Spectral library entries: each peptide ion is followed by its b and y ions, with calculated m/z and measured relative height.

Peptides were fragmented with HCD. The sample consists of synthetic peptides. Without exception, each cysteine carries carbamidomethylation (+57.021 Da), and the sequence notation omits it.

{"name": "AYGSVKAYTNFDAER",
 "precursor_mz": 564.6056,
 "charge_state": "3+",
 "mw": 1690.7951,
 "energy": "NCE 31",
 "mz": [175.119,235.108,292.129,304.162,319.151,375.199,379.161,471.240,478.230,490.226,606.325,607.794,637.294,657.328,677.362,700.844,729.355,751.337,810.886,840.425,852.385,941.473,1015.448,1055.516,1086.485,1214.580],
 "intensity": [15,37,7,4,5,39,1,1,1,47,11,30,32,9,5,8,100,22,11,5,20,3,25,4,35,7],
 "ann": ["y1","b2","b3","y2","y5^2","y3","b4","b9^2","b5","y4","b6","y10^2","y5","y11^2","b7","y12^2","y13^2","y6","y14^2","b8","y7","b9","y8","b10","y9","y10"]}

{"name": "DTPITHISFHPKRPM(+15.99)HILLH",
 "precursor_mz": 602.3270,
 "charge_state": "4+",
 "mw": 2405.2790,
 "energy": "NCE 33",
 "mz": [156.077,217.082,269.161,382.245,419.913,543.633,575.288,581.328,592.307,627.014,629.366,660.696,697.896,698.391,730.742,771.430,778.409,814.946,871.488,990.541,1257.725],
 "intensity": [100,12,12,3,3,2,1,4,1,8,17,18,3,7,12,2,2,9,5,2,1],
 "ann": ["y1","b2","y2","y3","y10^3","y13^3","b10^2","y14^3","b15^3","y15^3","y10^2","y16^3","y11^2","y17^3","y18^3","y12^2","b7","y13^2","y14^2","y16^2","y10"]}

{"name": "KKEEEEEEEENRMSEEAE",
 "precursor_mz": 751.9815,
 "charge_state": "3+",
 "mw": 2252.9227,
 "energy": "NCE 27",
 "mz": [129.102,148.060,219.098,257.197,258.145,348.140,386.240,451.709,477.183,516.230,564.215,580.751,644.325,645.273,773.368,780.345,845.865,889.381,902.410,953.902,965.399,1018.423,1031.453,1053.942,1094.442,1160.495],
 "intensity": [7,56,37,3,2,3,2,3,2,6,2,7,3,5,5,11,15,14,4,47,3,100,10,55,3,2],
 "ann": ["b2^2","y1","y2","b2","b4^2","y3","b3","b7^2","y4","b8^2","y5","b9^2","b5","b10^2","b6","b12^2","b13^2","b14^2","b7","b15^2","y8","b16^2","b8","b17^2","y9","b9"]}

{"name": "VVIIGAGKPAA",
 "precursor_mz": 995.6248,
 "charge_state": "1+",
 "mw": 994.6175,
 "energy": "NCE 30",
 "mz": [199.144,258.145,312.228,386.240,425.312,443.261,482.334,514.298,553.371,571.320,610.392,684.404,738.487],
 "intensity": [48,28,100,24,18,26,16,10,23,22,13,13,16],
 "ann": ["b2","y3","b3","y4","b4","y5","b5","y6","b6","y7","b7","y8","b8"]}

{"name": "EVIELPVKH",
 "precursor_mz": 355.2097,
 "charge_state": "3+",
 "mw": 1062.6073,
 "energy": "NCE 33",
 "mz": [156.077,229.118,240.650,284.172,297.192,342.202,361.713,383.240,418.255,480.293,593.377,722.420],
 "intensity": [100,4,35,30,5,3,3,10,3,60,16,7],
 "ann": ["y1","b2","y4^2","y2","y5^2","b3","y6^2","y3","y7^2","y4","y5","y6"]}

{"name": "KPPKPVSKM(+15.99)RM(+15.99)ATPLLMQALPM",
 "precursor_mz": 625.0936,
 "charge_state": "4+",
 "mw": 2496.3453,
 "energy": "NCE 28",
 "mz": [150.058,226.155,247.111,323.208,360.195,565.653,603.348,647.028,689.714,713.393,742.907,751.088,791.434,847.976,904.518,970.038,1013.552,1034.067,1069.586],
 "intensity": [4,5,100,1,1,4,17,12,37,36,3,4,1,4,13,10,2,2,10],
 "ann": ["y1","b2","y2","b3","y3","b15^3","b16^3","b17^3","b18^3","b19^3","b13^2","b20^3","b14^2","b15^2","b16^2","b17^2","y9","b18^2","b19^2"]}

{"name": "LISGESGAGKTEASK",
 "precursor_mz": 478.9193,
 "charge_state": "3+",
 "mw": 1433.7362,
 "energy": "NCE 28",
 "mz": [147.113,227.175,234.145,305.182,314.207,424.727,468.243,532.765,535.272,561.275,604.791,661.333,663.367,720.389,791.426,848.447,935.479],
 "intensity": [2,10,1,2,1,1,5,2,1,7,100,11,1,2,1,2,3],
 "ann": ["y1","b2","y2","y3","b3","y9^2","y10^2","y11^2","y5","y12^2","y13^2","y14^2","y6","y7","y8","y9","y10"]}

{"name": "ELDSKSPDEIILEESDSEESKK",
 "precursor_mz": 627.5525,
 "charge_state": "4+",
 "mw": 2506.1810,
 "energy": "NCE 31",
 "mz": [147.113,243.134,275.208,354.182,358.161,362.240,427.533,436.703,455.212,491.282,519.733,584.254,614.309,616.630,620.325,640.796,660.320,688.339,697.338,707.357,717.350,753.880,755.692,757.373,793.387,818.402,822.384,872.400,909.416,924.441,967.957,1001.442,1038.459,1114.526,1167.501,1280.585],
 "intensity": [13,38,4,5,3,13,3,2,12,8,14,40,3,3,7,100,3,9,57,24,4,10,7,7,3,4,27,16,42,8,8,9,46,6,45,17],
 "ann": ["y1","b2","y2","y6^2","b3","y3","y11^3","b8^2","y8^2","y4","y9^2","y10^2","b11^2","y16^3","y5","y11^2","b6","y18^3","y12^2","y6","y19^3","y13^2","y20^3","b7","y21^3","y14^2","y7","b8","y8","y16^2","y17^2","b9","y9","b10","y10","y11"]}

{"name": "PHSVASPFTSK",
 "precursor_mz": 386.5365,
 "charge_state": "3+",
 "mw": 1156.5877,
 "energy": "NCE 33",
 "mz": [147.113,211.113,234.145,235.119,290.160,322.151,333.676,335.193,338.674,421.219,482.261,492.257,579.314,666.346,737.383],
 "intensity": [38,2,52,100,38,25,1,62,1,24,55,25,50,7,2],
 "ann": ["y1","b4^2","y2","b2","y5^2","b3","y6^2","y3","b7^2","b4","y4","b5","y5","y6","y7"]}